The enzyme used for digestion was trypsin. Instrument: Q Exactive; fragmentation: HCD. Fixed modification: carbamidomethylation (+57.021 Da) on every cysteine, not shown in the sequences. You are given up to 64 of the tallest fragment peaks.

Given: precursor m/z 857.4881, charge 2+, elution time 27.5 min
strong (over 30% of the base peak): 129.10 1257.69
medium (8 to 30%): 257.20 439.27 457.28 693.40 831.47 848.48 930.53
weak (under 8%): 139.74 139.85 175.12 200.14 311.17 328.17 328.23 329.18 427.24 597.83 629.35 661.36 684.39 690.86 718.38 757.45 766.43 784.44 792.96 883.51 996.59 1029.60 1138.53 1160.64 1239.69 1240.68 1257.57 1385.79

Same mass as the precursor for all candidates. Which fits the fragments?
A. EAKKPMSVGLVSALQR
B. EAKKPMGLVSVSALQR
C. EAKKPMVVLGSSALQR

The answer is EAKKPMVVLGSSALQR, option C. The b and y ions that match come to 11 for A, 11 for B and 18 for C.

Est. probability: 0.99
Peak annotations: 175.12 -> y(1) +R, 661.36 -> y(6), 718.38 -> y(7) +G, 831.47 -> y(8) +L, 930.53 -> y(9) +V, 1029.60 -> y(10) +V, 1160.64 -> y(11) +M, 1257.69 -> y(12) +P, 629.35 -> y(12)²⁺, 1385.79 -> y(13) +K, 693.40 -> y(13)²⁺, 757.45 -> y(14)²⁺ +K, 792.96 -> y(15)²⁺ +A, 329.18 -> b(3) +EAK, 457.28 -> b(4) +K, 784.44 -> b(7) +PMV, 883.51 -> b(8) +V, 996.59 -> b(9) +L, 1239.69 -> y(12)-H2O, 1240.68 -> y(12)-NH3, 684.39 -> y(13)-H2O²⁺, 311.17 -> b(3)-H2O, 439.27 -> b(4)-H2O, 766.43 -> b(7)-H2O, 848.48 -> precursor-H2O²⁺, 200.14 -> int AK, 257.20 -> int KK, 328.17 -> int PMV, 328.23 -> int AKK, 427.24 -> int PMVV